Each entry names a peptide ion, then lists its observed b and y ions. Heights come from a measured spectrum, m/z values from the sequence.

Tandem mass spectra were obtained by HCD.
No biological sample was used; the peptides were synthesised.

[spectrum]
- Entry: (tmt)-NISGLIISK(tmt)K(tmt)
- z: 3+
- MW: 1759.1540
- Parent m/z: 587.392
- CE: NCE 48
#mz	Rel. Int.	label
344.213	100	b1
376.276	65	y1
601.351	52	b4
714.435	42	b5
457.297	27	b2
827.519	21	b6
544.329	18	b3
820.566	16	y3
933.650	11	y4
467.328	8	y4 2+
410.786	7	y3 2+
652.439	5	y8 2+
940.603	5	b7
523.871	4	y5 2+
1027.635	3	b8
1046.734	3	y5
1216.839	3	y7
367.270	2	y2 2+
580.413	2	y6 2+
608.923	2	y7 2+
1303.871	2	y8

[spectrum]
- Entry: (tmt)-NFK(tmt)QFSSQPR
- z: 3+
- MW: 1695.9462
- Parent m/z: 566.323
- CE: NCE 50
#mz	Rel. Int.	label
344.213	100	b1
272.172	67	y2
175.119	63	y1
424.773	54	b3 2+
488.803	46	b4 2+
491.282	40	b2
574.294	22	y5
721.363	20	y6
487.262	17	y4
849.421	16	y7
562.337	14	b5 2+
400.230	9	y3
605.853	8	b6 2+
649.369	2	b7 2+
677.377	2	y9 2+
848.539	2	b3
976.598	2	b4

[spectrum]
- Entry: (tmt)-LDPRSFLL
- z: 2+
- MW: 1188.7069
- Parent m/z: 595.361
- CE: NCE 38
#mz	Rel. Int.	label
458.281	100	b2
732.440	63	y6
343.254	6	b1
245.186	2	y2
356.221	2	b4 2+

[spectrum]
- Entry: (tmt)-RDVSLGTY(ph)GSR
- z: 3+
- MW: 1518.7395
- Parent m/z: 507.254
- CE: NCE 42
#mz	Rel. Int.	label
251.153	100	b2 2+
720.271	76	y6
175.119	44	y1
344.203	40	b4 2+
562.202	35	y4
479.780	28	b7 2+
319.172	26	y3
429.256	22	b6 2+
663.250	21	y5
193.639	15	b1 2+
833.355	14	y7
400.745	13	b5 2+
687.399	11	b4
300.687	10	b3 2+
601.294	9	b8 2+
920.387	8	y8
262.151	7	y2
332.129	7	y5 2+
673.321	6	b10 2+
857.504	6	b6
600.367	5	b3
629.805	4	b9 2+
1019.456	4	y9
360.639	3	y6 2+
386.271	2	b1
958.552	2	b7

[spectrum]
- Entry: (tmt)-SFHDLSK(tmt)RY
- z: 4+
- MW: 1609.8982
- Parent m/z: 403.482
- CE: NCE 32
#mz	Rel. Int.	label
464.271	100	b2
505.795	96	y6 2+
448.282	55	y5 2+
317.202	45	b1
358.682	24	b4 2+
383.219	15	y7 3+
301.168	14	b3 2+
391.740	13	y4 2+
574.325	12	y7 2+
182.081	9	y1
299.190	4	y5 3+
425.248	3	b7 3+
716.357	3	b4
647.859	2	y8 2+
601.330	1	b3

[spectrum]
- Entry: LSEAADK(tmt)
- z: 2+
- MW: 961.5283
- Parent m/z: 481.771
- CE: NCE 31
#mz	Rel. Int.	label
562.340	100	y3
491.303	91	y2
633.377	78	y4
376.276	60	y1
762.419	30	y5
201.123	23	b2
849.452	17	y6
330.166	15	b3
401.203	14	b4

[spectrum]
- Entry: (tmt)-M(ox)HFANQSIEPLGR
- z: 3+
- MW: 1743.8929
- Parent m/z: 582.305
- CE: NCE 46
#mz	Rel. Int.	label
442.277	100	y4
514.265	80	b2
377.206	38	b1
175.119	34	y1
257.636	24	b2 2+
571.320	20	y5
771.436	20	y7
684.404	17	y6
232.140	16	y2
331.170	15	b3 2+
345.224	10	y3
366.689	8	b4 2+
423.710	8	b5 2+
661.333	6	b3
221.642	3	y4 2+
732.370	3	b4
899.495	3	y8
1013.537	3	y9
846.413	2	b5
1084.575	2	y10
487.739	1	b6 2+

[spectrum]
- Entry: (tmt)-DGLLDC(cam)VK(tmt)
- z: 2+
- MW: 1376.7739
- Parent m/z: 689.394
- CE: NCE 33
#mz	Rel. Int.	label
635.375	100	y3
376.276	94	y1
345.197	90	b1
743.414	74	b5
515.303	56	b3
402.219	31	b2
628.387	29	b4
750.402	28	y4
1033.591	23	y7
475.344	19	y2
863.486	19	y5
903.444	13	b6
1002.513	11	b7
976.570	4	y6

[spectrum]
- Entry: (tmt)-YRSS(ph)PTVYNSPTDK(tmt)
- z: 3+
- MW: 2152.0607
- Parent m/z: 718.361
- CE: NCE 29
#mz	Rel. Int.	label
689.403	100	y4
376.276	67	y1
345.205	40	y4 2+
776.435	38	y5
1053.541	29	y7
592.350	25	y3
890.478	25	y6
402.186	24	b4 2+
675.859	20	y10 2+
491.303	18	y2
632.302	18	b8 2+
732.840	12	b10 2+
388.721	11	y5 2+
550.771	10	b7 2+
1350.710	10	y10
275.171	8	b2 2+
1152.610	8	y8
889.403	6	b13 2+
318.687	5	b3 2+
501.236	3	b6 2+
527.274	3	y7 2+
296.679	2	y3 2+
393.234	2	b1